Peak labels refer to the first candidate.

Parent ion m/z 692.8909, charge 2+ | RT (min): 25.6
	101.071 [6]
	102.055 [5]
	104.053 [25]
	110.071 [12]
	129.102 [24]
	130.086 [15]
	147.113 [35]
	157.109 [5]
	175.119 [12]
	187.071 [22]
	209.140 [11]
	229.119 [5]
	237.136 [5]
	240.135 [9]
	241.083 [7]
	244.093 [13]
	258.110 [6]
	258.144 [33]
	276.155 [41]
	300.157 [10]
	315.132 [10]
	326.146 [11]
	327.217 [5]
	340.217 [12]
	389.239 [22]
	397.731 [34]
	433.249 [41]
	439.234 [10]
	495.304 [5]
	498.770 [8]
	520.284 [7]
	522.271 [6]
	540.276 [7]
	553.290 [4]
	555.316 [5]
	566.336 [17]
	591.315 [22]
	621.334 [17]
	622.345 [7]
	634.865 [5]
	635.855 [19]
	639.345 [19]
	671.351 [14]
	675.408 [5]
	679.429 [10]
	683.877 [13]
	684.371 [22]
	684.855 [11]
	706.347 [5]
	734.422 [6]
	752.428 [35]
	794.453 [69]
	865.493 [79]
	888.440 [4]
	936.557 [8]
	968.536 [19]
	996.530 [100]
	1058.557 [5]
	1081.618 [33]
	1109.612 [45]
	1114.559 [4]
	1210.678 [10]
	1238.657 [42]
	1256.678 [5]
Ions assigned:
  147.113 y1
  276.155 y2
  389.239 y3
  520.284 y4
  591.315 y5
  706.347 y6
  1058.557 y10
  327.217 b3
  495.304 b5
  566.336 b6
  679.429 b7
  340.217 b7 2+
  794.453 b8
  397.731 b8 2+
  865.493 b9
  433.249 b9 2+
  996.530 b10
  498.770 b10 2+
  1109.612 b11
  555.316 b11 2+
  1238.657 b12
  129.102 y1-H2O
  130.086 y1-NH3
  258.144 y2-H2O
  968.536 a10
  1081.618 a11
  683.877 p-H2O 2+
  684.371 p-NH3 2+
  187.071 internal DA
  229.119 internal LD
  240.135 internal APA
  300.157 internal ALD
  102.055 Imm-E
  104.053 Imm-M
Best candidate: RVAPAALDAMIEK (probable, 90%)
Molecular formula: C60H105N17O18S
Precursor error: +9.3 ppm
Explained intensity: 74%
Backbone bonds with an ion: 9 of 12
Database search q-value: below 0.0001
Order not shown by the fragments: R1-A3, P4-A5
Probably co-isolated: TSHITVILADQEG, 2+, precursor 692.36. Ions: b3 326.146, b4 439.234, b5 540.276, b6 639.345, b7 752.428, b9 936.557

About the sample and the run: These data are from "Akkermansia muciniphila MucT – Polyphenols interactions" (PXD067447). Sample: Akkermansia muciniphila ATCC BAA-835. The protease here was trypsin. Acquisition: HCD on Orbitrap Exploris 480.